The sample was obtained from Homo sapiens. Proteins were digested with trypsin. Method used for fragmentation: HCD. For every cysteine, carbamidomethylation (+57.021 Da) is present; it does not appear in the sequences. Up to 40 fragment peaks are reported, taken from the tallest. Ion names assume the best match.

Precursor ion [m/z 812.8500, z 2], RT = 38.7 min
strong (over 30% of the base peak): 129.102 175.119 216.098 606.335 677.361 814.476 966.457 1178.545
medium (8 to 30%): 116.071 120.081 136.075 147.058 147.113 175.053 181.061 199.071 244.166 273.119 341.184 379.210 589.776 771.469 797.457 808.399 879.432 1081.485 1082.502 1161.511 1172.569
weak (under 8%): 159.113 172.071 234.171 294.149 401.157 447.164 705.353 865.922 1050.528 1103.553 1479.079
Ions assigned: {"175.119": "y1 +R", "379.210": "y3 +GF", "606.335": "y5 +NL", "808.399": "y7 +SD", "879.432": "y8 +A", "966.457": "y9 +S", "1081.485": "y10 +D", "1178.545": "y11 +P", "589.776": "y11^2+", "175.053": "b1 +(+43.01)-M", "447.164": "b4 +GNT", "1161.511": "y11-NH3", "147.058": "a1", "172.071": "internal GN", "216.098": "internal NT", "273.119": "internal GNT", "120.081": "imm F"}
Proposed sequence: (+43.01)-MGNTPDSASDNLGFR
Certainty: 90%
Formula: C65H101N21O26S
Mass error: -5.7 ppm
Explained intensity: 56%
Protein match: Inactive C-alpha-formylglycine-generating enzyme 2 (SUMF2, Q8NBJ7)
Protein positions: 275-289
Observed mass: 1623.685 Da